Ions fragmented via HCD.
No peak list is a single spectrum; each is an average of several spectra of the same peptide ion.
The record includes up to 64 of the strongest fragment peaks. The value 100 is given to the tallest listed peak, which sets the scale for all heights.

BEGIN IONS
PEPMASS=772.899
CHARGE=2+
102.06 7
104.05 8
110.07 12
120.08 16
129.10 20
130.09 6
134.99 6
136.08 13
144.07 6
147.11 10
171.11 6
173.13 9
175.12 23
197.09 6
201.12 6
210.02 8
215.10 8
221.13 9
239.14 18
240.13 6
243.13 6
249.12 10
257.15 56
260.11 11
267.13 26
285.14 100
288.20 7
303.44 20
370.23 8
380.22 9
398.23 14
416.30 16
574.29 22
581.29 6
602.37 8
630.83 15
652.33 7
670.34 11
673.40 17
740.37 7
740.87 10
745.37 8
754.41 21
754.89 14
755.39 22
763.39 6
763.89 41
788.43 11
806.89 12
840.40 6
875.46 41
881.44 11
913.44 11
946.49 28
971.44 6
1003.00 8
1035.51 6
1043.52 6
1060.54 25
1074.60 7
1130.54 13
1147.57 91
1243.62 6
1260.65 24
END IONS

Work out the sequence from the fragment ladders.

The precursor ion at m/z 772.899 carries charge 2+, so its neutral mass is 1543.783 Da.

Take water plus a proton (19.018) as the start and read the y series from the C-terminus:
y1 175.12: +156.10 = R
y2 288.20: +113.08 = L/I
y3 416.30: +128.10 = K
y? 602.37: +186.07 = a gap that could be W, or A + D, or E + G
y? 673.40: +71.03 = A
y? 788.43: +115.03 = D
y? 875.46: +87.03 = S
y? 946.49: +71.03 = A
y? 1060.54: +114.05 = N
y? 1147.57: +87.03 = S
y? 1260.65: +113.08 = L/I
The whole peptide (MH+) lies 284.14 above the last y ion, matching a gap that could be F + H, or Q + R

Here is the b series, read from the N-terminus and starting from a proton (1.007):
b2 285.14: +284.13 = a gap that could be F + H
b3 398.23: +113.09 = L/I
b? 670.34: +272.11 = a gap of unknown composition

Putting the steps together: [gap 284.13]LSNASDA[gap 186.07]KLR. This is not a full sequence. Each L may be isoleucine.

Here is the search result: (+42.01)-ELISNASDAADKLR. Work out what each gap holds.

284.13 = (+42.01)-EL (calculated 284.137)
186.07 = AD (calculated 186.064)
Total: 1543.784 Da calculated, 1543.783 Da from the precursor.

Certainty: secure
What each peak is: 102.06 -> imm. E, 144.07 -> a1, 173.13 -> internal IS-CO, 175.12 -> y1, 201.12 -> internal IS, 257.15 -> a2, 267.13 -> b2-H2O, 285.14 -> b2, 288.20 -> y2, 370.23 -> a3, 380.22 -> b3-H2O, 398.23 -> b3, 416.30 -> y3, 574.29 -> y11²⁺, 581.29 -> b5-H2O, 602.37 -> y5, 630.83 -> y12²⁺, 652.33 -> b6-H2O, 670.34 -> b6, 673.40 -> y6, 763.89 -> prec-H2O²⁺, 788.43 -> y7, 875.46 -> y8, 946.49 -> y9, 1043.52 -> y10-NH3, 1060.54 -> y10, 1130.54 -> y11-NH3, 1147.57 -> y11, 1243.62 -> y12-NH3, 1260.65 -> y12